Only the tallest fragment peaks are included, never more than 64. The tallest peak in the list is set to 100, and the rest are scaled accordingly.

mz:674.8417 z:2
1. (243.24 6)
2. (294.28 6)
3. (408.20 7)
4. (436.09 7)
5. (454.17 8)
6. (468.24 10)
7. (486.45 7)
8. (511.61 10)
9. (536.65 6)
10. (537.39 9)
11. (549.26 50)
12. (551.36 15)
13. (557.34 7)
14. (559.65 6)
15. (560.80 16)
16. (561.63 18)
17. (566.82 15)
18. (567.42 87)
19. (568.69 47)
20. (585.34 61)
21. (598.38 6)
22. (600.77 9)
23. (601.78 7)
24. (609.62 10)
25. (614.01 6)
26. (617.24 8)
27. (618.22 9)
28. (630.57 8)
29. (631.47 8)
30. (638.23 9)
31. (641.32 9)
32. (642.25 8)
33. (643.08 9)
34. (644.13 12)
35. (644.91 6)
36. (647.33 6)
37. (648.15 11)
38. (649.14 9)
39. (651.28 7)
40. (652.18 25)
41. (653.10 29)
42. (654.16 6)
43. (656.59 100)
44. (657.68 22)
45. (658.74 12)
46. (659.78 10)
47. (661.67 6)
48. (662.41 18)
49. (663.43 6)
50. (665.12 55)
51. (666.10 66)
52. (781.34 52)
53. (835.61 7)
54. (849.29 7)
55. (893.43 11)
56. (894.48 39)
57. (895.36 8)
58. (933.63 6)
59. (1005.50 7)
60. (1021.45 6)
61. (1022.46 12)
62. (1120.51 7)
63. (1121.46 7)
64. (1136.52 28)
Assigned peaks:
y2 294.28
y3 408.20
y4 537.39
b5-NH3 551.36
y9++ 568.69
y10++ 618.22
p-H2O++ 666.10
y6 781.34
y7 894.48
y7 isotope 895.36
y8-NH3 1005.50
y8 1022.46
y9 1136.52
Plausible peptides:
1. IVNQIDEENFK	confident, 99%
PTMs: none
Monoisotopic mass: 1347.6670 Da
Explained intensity: 28%
Backbone bonds with an ion: 8 of 10
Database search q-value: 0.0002
Observed mass: 1347.669 Da
Order taken from the database: D6-E7, F10-K11

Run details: Species in the dataset: Bathymodiolus thermophilus and Bathymodiolus azoricus. The sample: material: gill tissue. Peptides were generated by digestion with trypsin. Fragments were measured at unit resolution, so match them within 0.5 m/z.